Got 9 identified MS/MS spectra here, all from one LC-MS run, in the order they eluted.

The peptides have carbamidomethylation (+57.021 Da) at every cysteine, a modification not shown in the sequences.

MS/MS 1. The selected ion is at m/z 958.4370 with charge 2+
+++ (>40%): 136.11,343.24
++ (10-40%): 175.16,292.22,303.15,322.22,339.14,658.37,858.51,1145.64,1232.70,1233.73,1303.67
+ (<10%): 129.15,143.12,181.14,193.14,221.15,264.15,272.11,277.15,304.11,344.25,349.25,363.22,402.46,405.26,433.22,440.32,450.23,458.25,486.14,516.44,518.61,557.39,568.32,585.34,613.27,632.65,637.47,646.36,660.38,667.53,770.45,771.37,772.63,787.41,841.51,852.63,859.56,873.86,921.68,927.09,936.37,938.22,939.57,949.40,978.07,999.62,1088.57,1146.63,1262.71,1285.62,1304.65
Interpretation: TGYQYASGETAETVDPAR (secure)
Peak identities: Imm-Y (136.11) | y1 (175.16) | b3 (322.22) | y3 (343.24) | b4-17 (433.22) | y4-18 (440.32) | b4 (450.23) | y4 (458.25) | y5 (557.39) | a5 (585.34) | b5 (613.27) | y6 (658.37) | y7-17 (770.45) | b7 (771.37) | y7 (787.41) | y8-17 (841.51) | y8 (858.51) | y8 M+1 (859.56) | b9-18 (939.57) | y10 (1088.57) | y11 (1145.64) | y11 M+1 (1146.63) | y12 (1232.70) | y12 M+1 (1233.73) | y13-18 (1285.62) | y13 (1303.67) | y13 M+1 (1304.65)

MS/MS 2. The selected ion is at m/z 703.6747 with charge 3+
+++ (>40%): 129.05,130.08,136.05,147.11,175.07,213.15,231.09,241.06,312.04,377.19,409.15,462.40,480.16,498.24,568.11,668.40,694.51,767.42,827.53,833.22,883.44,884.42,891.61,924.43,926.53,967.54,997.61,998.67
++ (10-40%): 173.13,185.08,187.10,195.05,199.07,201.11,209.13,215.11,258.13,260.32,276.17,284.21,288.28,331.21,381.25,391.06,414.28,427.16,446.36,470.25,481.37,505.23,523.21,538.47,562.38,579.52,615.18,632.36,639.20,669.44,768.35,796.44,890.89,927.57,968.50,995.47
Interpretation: EEADVRNQAESLVYQTEK (secure)
Peak identities: Imm-Y (136.05) | y1 (147.11) | a2 (231.09) | y2-18 (258.13) | y2 (276.17) | y3 (377.19) | y4 (505.23) | b11(2+) (615.18) | y5 (668.40) | y5 M+1 (669.44) | y6 (767.42) | y6 M+1 (768.35) | b7-18 (796.44) | y14(2+) (833.22) | y8 (967.54) | y8 M+1 (968.50)

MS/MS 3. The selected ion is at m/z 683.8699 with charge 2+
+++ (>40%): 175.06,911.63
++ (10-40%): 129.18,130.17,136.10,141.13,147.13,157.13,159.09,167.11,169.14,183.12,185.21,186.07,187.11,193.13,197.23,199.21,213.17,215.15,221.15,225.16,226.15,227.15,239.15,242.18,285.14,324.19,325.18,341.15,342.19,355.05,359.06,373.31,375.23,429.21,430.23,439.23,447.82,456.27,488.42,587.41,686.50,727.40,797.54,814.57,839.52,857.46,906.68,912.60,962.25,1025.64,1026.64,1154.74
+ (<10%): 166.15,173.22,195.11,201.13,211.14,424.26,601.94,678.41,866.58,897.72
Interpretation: DPENPQVVLTVR (secure)
Peak identities: y1-18 (157.13) | y1 (175.06) | a2 (185.21) | b2-18 (195.11) | b2 (213.17) | b3-18 (324.19) | b3 (342.19) | y3 (375.23) | b4-17 (439.23) | b4 (456.27) | y4 (488.42) | y5 (587.41) | y6 (686.50) | y7-17 (797.54) | y7 (814.57) | y8 (911.63) | y8 M+1 (912.60) | y9 (1025.64) | y9 M+1 (1026.64) | y10 (1154.74)

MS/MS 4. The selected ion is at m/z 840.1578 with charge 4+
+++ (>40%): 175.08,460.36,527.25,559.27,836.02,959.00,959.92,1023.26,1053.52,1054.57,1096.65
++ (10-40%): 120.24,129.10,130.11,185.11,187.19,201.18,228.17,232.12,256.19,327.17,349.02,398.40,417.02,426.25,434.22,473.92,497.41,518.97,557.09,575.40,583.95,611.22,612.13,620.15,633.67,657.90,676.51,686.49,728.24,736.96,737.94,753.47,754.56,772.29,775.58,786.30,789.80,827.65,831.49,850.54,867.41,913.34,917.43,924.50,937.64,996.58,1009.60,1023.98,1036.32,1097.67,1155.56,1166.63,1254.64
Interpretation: VSSAHEEGGERVFSVNTEEFIGENGHVTALR (secure)
Peak identities: y1 (175.08) | b2 (187.19) | b3-18 (256.19) | b4-18 (327.17) | y8(2+) (434.22) | y4 (460.36) | y10(2+) (527.25) | y5 (559.27) | y11(2+) (583.95) | b6 (611.22) | b14(2+) (736.96) | y7 (753.47) | b15(2+) or y14(2+) (786.30) | y8 (867.41) | y9 (996.58) | b19(2+) (1023.26) | y10 (1053.52) | y10 M+1 (1054.57) | b20(2+) (1096.65) | y11 (1166.63)

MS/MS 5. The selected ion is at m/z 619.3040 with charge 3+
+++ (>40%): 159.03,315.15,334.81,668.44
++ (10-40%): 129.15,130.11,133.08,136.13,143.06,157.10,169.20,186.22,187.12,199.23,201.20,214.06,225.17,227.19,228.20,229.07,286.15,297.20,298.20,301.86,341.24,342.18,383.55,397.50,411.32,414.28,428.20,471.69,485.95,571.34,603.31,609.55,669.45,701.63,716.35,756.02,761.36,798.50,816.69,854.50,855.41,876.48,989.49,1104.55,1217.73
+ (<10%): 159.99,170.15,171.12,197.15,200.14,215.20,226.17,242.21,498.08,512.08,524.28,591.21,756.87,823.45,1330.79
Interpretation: HSDVYLTWGEPPEAVR (secure)
Peak identities: Imm-Y (136.13) | y1-18 (157.10) | Imm-W (159.03) | a2 (197.15) | b2 (225.17) | b5(2+) (301.86) | y6(2+) (334.81) | y8(2+) (428.20) | y5 or y10(2+) (571.34) | y6 (668.44) | b7-18 (798.50) | y14(2+) (816.69) | y8 (854.50) | y8 M+1 (855.41)

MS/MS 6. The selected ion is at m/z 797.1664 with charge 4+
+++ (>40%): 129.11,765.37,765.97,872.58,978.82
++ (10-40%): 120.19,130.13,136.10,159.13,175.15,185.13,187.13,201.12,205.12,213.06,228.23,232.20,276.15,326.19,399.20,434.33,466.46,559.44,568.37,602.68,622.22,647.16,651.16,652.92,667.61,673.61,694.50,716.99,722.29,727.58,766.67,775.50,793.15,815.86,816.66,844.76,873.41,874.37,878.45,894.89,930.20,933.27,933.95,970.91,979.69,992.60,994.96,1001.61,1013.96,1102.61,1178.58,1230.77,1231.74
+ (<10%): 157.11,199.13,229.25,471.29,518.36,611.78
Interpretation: FGALDLRVETKPDLTPVTDADRGAEETLR (secure)
Peak identities: Imm-F (120.19) | y1-18 (157.11) | y1 (175.15) | b2-18 (187.13) | b2 (205.12) | b3 (276.15) | y8(2+) (466.46) | y4 (518.36) | y10(2+) (559.44) | y13(2+) (716.99) | y14(2+) (765.37) | y7 (775.50) | y15(2+) (815.86) | y16(2+) or b8 (872.58) | y17(2+) (930.20) | y25(3+) or b26(3+) (933.27) | y18(2+) (978.82) | b9 (1001.61) | y28(3+) (1013.96) | b10 (1102.61) | b11 (1230.77) | b11 M+1 (1231.74)

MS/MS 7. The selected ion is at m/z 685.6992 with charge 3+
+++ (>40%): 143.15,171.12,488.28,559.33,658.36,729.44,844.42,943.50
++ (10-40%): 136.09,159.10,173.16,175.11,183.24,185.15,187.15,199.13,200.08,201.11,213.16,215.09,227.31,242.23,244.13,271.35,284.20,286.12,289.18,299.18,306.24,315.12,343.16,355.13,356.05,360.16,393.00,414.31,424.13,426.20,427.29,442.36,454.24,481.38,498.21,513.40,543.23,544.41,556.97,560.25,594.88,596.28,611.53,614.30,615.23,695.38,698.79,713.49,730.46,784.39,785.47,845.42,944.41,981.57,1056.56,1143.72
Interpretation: AVAGDVTVAQSIVDAVAQANR (secure)
Peak identities: a2 (143.15) | b2 (171.12) | y1 (175.11) | b3 (242.23) | y2 (289.18) | b4 (299.18) | y3-17 (343.16) | y3 (360.16) | y4 (488.28) | b6 (513.40) | b12(2+) (556.97) | y5 (559.33) | y5 M+1 (560.25) | b7-18 (596.28) | b7 (614.30) | b7 M+1 (615.23) | y6 (658.36) | b8-18 (695.38) | b8 (713.49) | y7 (729.44) | y7 M+1 (730.46) | b9 (784.39) | y8 (844.42) | y8 M+1 (845.42) | y9 (943.50) | y9 M+1 (944.41) | y10 (1056.56) | y11 (1143.72)

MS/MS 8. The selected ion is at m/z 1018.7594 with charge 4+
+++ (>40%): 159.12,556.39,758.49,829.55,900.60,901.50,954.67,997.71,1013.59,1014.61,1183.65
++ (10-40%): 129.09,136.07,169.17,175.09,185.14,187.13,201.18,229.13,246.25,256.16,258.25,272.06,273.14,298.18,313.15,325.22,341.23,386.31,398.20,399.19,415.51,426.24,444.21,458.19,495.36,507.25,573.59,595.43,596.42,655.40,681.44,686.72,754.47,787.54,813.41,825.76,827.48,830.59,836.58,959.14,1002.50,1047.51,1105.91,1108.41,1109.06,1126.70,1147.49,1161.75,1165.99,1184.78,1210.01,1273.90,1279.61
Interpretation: IGSPASWNSAVEAQQQSDGRFLAATDEEILAAYHLVAR (secure)
Peak identities: Imm-Y (136.07) | Imm-W (159.12) | y1 (175.09) | y2-17 (229.13) | y2 (246.25) | b3 (258.25) | y5(2+) (298.18) | y7(2+) (415.51) | b5 (426.24) | b6-18 (495.36) | y5 (595.43) | y6 (758.49) | b8 (813.41) | y7 (829.55) | y7 M+1 (830.59) | y15(2+) (836.58) | y8 (900.60) | y9 (1013.59) | y9 M+1 (1014.61) | b21(2+) or y20(2+) (1109.06) | y10 (1126.70) | b22(2+) or y21(2+) (1165.99) | y22(2+) (1210.01) | y23(2+) (1273.90)

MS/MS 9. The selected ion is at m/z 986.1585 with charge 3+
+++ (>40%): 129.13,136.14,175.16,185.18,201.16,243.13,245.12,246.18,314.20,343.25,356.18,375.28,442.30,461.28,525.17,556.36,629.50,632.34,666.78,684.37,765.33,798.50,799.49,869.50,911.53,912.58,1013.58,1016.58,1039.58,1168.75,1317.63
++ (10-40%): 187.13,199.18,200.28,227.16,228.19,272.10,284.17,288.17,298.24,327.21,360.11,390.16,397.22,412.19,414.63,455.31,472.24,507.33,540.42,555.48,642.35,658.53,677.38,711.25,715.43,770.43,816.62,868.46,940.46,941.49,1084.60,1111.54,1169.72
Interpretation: EFMLDEPASLAGVDEALEQINPLVEAR (probable)
Peak identities: y1 (175.16) | y2-18 (228.19) | y2 (246.18) | y3 (375.28) | y6 (684.37) | b6 (765.33) | y7 (798.50) | y7 M+1 (799.49) | y8 (911.53) | y9 (1039.58) | y10 (1168.75) | y10 M+1 (1169.72)

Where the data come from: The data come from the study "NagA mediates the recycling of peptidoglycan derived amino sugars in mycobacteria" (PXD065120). Taxon: Mycolicibacterium smegmatis. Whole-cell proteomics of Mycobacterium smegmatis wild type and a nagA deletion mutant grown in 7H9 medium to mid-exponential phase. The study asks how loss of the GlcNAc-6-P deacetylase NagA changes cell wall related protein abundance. Sample conditions: material: whole cells; medium: Middlebrook 7H9; time: mid-exponential phase (OD600 0.8); genotype: wild type. Digestion protease: trypsin. Instrument: Orbitrap Fusion. Low-resolution MS/MS; allow 0.5 m/z on fragment masses.